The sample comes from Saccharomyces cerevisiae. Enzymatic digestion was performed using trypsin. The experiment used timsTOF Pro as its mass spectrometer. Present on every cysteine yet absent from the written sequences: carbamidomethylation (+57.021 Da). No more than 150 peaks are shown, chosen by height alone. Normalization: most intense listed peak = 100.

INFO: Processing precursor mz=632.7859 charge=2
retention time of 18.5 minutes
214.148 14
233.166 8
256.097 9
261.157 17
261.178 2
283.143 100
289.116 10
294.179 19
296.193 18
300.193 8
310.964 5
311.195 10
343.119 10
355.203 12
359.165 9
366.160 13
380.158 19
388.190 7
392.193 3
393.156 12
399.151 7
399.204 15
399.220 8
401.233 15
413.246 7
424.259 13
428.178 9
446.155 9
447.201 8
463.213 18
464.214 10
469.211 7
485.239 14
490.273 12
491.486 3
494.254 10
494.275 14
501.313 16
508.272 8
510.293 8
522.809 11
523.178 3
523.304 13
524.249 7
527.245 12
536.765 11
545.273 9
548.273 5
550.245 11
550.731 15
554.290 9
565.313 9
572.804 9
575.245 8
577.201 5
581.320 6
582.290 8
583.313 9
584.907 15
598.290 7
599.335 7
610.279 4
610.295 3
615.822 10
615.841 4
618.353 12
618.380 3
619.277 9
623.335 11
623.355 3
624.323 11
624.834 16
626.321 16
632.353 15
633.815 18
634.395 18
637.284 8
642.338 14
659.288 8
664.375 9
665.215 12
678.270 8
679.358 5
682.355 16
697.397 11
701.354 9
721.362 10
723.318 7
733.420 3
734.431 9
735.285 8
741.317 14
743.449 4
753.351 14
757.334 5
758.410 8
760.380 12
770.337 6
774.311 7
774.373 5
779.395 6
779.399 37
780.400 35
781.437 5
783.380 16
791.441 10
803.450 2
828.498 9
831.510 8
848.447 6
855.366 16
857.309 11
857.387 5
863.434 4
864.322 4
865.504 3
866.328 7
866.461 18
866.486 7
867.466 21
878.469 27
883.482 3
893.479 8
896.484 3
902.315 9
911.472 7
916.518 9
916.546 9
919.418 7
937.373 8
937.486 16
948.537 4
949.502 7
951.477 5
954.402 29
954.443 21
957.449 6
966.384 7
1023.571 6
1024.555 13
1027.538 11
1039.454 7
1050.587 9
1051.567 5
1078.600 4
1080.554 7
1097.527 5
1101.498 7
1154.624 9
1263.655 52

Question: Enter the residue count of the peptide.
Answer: Its length is 10 residues.

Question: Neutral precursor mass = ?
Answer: A neutral mass of 1263.557 Da follows from (m/z − 1.00728) × 2.

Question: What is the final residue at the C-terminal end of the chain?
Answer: Residue: lysine (K).

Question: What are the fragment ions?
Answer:
| m/z | ion |
|---|---|
| 261.157 | y_2 |
| 463.213 | y_4 |
| 610.279 | y_5 |
| 741.317 | y_6 |
| 855.366 | y_7 |
| 428.178 | y_7++ |
| 954.443 | y_8 |
| 1101.498 | y_9 |
| 524.249 | b_4 |
| 723.318 | y_6-H2O |
| 469.211 | y_8-NH3++ |
| 392.193 | b_3-H2O |
| 637.284 | b_5-H2O |
| 283.143 | a_2 |
| 464.214 | y_4 isotope |

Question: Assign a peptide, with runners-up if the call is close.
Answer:
* YFVNMFDSNK | 0.99

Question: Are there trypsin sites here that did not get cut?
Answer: None were missed.